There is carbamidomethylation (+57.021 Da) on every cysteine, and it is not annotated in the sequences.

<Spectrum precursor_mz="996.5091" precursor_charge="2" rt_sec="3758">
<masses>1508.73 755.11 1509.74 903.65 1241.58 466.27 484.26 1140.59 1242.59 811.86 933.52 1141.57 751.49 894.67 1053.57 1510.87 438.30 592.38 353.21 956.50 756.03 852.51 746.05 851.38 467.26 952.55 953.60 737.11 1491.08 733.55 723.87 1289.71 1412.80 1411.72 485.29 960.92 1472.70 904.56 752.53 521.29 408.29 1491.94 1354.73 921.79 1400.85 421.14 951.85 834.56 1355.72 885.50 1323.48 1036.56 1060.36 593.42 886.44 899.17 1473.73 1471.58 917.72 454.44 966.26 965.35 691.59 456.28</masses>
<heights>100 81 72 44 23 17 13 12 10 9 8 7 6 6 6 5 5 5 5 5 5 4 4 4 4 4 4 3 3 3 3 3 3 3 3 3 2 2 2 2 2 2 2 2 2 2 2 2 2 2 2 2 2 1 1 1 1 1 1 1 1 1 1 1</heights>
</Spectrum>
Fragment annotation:
* 408.29 = y3
* 521.29 = y4
* 592.38 = y5
* 851.38 = y7
* 952.55 = y8
* 1053.57 = y9
* 1140.59 = y10
* 1241.58 = y11
* 1354.73 = y12
* 1411.72 = y13
* 1508.73 = y14
* 755.11 = y14^2
* 811.86 = y15^2
* 903.65 = y17^2
* 960.92 = y18^2
* 484.26 = b5
* 751.49 = b8
* 852.51 = b9
* 1141.57 = b12
* 353.21 = b4-H2O
* 466.27 = b5-H2O
* 733.55 = b8-H2O
* 485.29 = b5+i
* 593.42 = y5+i
* 752.53 = b8+i
* 1242.59 = y11+i
* 1355.72 = y12+i
* 1412.80 = y13+i
* 1509.74 = y14+i
Proposed peptides:
* ADPSIPGLTSTTCVALNFK: 0.99
Modifications: only the fixed ones | Monoisotopic mass: 1991.0034 Da | Matched intensity: 83% | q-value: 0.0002 | Order not shown by the fragments: P3-S4, C13-V14, N17-K19

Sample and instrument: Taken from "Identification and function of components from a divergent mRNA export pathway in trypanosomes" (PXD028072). Source species: Trypanosoma cruzi Dm28c. Experimental condition: strain: Dm28c; genotype: wild type. The proteins had been digested by trypsin. The spectra were recorded on LTQ Orbitrap XL ETD. Fragment m/z values are accurate only to about 0.5.